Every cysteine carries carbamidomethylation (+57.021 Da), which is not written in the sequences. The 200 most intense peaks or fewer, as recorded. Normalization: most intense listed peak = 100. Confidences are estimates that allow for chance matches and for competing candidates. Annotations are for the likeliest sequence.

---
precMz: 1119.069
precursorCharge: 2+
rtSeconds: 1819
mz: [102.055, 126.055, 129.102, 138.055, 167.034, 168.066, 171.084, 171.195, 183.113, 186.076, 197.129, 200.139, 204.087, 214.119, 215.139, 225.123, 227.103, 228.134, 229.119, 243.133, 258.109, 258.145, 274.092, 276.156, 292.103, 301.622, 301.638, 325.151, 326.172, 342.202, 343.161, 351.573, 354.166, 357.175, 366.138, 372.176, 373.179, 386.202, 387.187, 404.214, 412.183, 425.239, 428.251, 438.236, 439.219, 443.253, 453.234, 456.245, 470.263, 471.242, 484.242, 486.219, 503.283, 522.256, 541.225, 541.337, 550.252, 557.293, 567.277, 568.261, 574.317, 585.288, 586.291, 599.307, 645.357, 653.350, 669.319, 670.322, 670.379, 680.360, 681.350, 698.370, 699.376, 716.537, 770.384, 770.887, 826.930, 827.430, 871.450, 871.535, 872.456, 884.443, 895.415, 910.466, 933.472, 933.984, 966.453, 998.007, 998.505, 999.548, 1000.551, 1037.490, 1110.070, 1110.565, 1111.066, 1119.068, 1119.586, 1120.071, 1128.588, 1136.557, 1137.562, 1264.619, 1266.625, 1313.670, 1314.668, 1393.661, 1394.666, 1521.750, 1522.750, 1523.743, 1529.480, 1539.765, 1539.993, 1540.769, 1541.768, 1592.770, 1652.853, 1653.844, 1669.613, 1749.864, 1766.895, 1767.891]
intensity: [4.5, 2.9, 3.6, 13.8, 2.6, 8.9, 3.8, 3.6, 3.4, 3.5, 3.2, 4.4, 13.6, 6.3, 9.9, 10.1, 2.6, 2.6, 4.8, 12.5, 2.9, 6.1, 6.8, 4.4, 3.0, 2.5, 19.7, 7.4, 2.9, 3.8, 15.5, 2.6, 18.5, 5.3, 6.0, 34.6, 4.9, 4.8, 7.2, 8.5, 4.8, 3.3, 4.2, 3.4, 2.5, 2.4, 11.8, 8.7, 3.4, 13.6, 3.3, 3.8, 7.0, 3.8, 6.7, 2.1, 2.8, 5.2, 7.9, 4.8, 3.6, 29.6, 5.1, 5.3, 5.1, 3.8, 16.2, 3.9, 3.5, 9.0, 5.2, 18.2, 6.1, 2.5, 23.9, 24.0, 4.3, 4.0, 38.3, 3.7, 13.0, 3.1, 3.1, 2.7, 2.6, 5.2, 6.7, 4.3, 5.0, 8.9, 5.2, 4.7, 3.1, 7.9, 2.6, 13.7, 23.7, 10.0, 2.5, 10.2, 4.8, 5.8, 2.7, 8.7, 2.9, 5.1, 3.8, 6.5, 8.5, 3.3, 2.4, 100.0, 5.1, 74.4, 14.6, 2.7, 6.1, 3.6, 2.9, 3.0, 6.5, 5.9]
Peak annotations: y2 +EK = 276.156, y3 +Q = 404.214, y4 +V = 503.283, y5 +A = 574.317, y6 +A = 645.357, y8 +PE = 871.450, y9 +K = 999.548, y10 +E = 1128.588, y12 +GQ = 1313.670, y14 +PE = 1539.765, y14(2+) = 770.384, y15 +I = 1652.853, y15(2+) = 826.930, y16 +N = 1766.895, y17(2+) +V = 933.472, y18(2+) +E = 998.007, b2 +EI = 243.133, b3 +E = 372.176, b4 +V = 471.242, b5 +N = 585.288, b6 +I = 698.370, b14 = 1592.770, y1-18 = 129.102, y2-18 = 258.145, y3-18 = 386.202, y3-17 = 387.187, y5-17 = 557.293, y14-18 = 1521.750, y14-17 = 1522.750, y16-17 = 1749.864, b2-18 = 225.123, b3-18 = 354.166, b4-18 = 453.234, b5-18 = 567.277, b5-17 = 568.261, b6-18 = 680.360, b6-17 = 681.350, b19-17(2+) = 1037.490, a1 = 102.055, a2 = 215.139, a4 = 443.253, a6 = 670.379, precursor-18(2+) = 1110.070, precursor-17(2+) = 1110.565, precursor(2+) = 1119.068, internal NI-28 = 200.139, internal VN = 214.119, internal PE = 227.103, internal NI = 228.134, internal EV = 229.119, internal QE = 258.109, internal EVN-18 = 325.151, internal IEV = 342.202, internal EVN = 343.161, internal VQE = 357.175, internal PEGQ = 412.183, internal IEVN = 456.245, internal EKPE = 484.242, internal PEGQE = 541.225, internal PEGQEK = 669.319, b3 iso1 = 373.179, b5 iso1 = 586.291, internal PEGQEK iso1 = 670.322, b6 iso1 = 699.376, y14(2+) iso1 = 770.887, y15(2+) iso1 = 827.430, y8 iso1 = 872.456, y18(2+) iso1 = 998.505, y9 iso1 = 1000.551, precursor-17(2+) iso1 = 1111.066, y12 iso1 = 1314.668, y14-17 iso1 = 1523.743, y14 iso1 = 1540.769, y14 iso2 = 1541.768, y15 iso1 = 1653.844, y16 iso1 = 1767.891
Putative peptide: EIEVNIPEGQEKPEAAVQEK [99%]
PTMs: none; Calculated mass: 2236.1223 Da; Explained intensity: 76%; Bond coverage: 14 of 19; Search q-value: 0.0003

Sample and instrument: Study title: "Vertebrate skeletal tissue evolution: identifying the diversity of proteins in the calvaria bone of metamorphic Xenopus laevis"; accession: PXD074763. This sample is of Xenopus laevis origin. Conditions of this sample: material: calvaria bone (frontoparietal); time: stage NF60 (metamorphic tadpole). Proteolysis was carried out with trypsin. Instrument used: Q Exactive HF-X. Fragmentation used: HCD.